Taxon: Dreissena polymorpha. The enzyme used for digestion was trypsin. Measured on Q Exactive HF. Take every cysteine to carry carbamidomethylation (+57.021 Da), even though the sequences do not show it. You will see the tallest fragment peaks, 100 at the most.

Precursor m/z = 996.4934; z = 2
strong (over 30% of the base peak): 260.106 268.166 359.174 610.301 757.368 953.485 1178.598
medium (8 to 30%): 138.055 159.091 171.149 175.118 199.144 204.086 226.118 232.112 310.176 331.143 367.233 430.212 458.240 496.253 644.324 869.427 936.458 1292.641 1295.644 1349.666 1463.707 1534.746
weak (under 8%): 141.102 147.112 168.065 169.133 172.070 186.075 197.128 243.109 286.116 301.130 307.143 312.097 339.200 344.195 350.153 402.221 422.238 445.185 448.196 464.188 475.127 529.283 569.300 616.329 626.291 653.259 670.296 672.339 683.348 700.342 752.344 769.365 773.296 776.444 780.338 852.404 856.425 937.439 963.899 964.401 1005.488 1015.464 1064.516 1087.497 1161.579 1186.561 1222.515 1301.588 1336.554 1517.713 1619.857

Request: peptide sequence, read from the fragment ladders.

At charge 2+, a precursor m/z of 996.4934 gives a neutral mass of 1990.972 Da.

y fragments, read from the C-terminus, starting with one water and one proton (19.018):
y1 147.112: +128.094 = K
y2 310.176: +163.064 = Y
y3 496.253: +186.077 = W
y4 610.301: +114.048 = N
y5 757.368: +147.067 = F
y6 856.425: +99.057 = V
y7 953.485: +97.060 = P
y9 1178.598: +225.113 = perhaps P + Q (order unknown)
y10 1292.641: +114.043 = N
y11 1349.666: +57.025 = G
y12 1463.707: +114.041 = N
y13 1534.746: +71.039 = A
MH+ - last y ion: 457.23 = an unassigned stretch

Here is the b series, read from the N-terminus and starting from a proton (1.007):
b2 199.144: +198.137 = maybe V + V
b3 359.174: +160.030 = C(+57.02)
b4 458.240: +99.066 = V
b5 529.283: +71.043 = A
b7 700.342: +171.059 = perhaps G + N (order unknown)

So far the sequence reads [198.137]CVANGN[225.113]PVFNWYK, with masses in place of the unread parts.

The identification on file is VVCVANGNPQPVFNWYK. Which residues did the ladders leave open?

198.137: VV, 198.137 by calculation
225.113: PQ, 225.111 by calculation
Its calculated mass is 1990.972 Da, and the precursor gives 1990.972.

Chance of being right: 0.99
Ion assignments:
* 147.112 = y1
* 159.091 = immonium W
* 169.133 = internal-PV-28
* 171.149 = a2
* 172.070 = internal-NG
* 197.128 = internal-PV
* 199.144 = b2
* 226.118 = internal-PQ
* 232.112 = internal-VC-28
* 243.109 = internal-ANG
* 260.106 = internal-VC
* 286.116 = internal-NGN
* 301.130 = internal-NW
* 310.176 = y2
* 331.143 = internal-CVA
* 344.195 = internal-PVF
* 359.174 = b3
* 422.238 = internal-PQPV
* 430.212 = internal-VCVA
* 445.185 = internal-CVAN
* 448.196 = internal-FNW
* 458.240 = b4
* 496.253 = y3
* 529.283 = b5
* 610.301 = y4
* 626.291 = b6-17
* 683.348 = internal-PQPVFN
* 700.342 = b7
* 757.368 = y5
* 856.425 = y6
* 936.458 = y7-17
* 953.485 = y7
* 1064.516 = y8-17
* 1161.579 = y9-17
* 1178.598 = y9
* 1292.641 = y10
* 1349.666 = y11
* 1463.707 = y12
* 1517.713 = y13-17
* 1534.746 = y13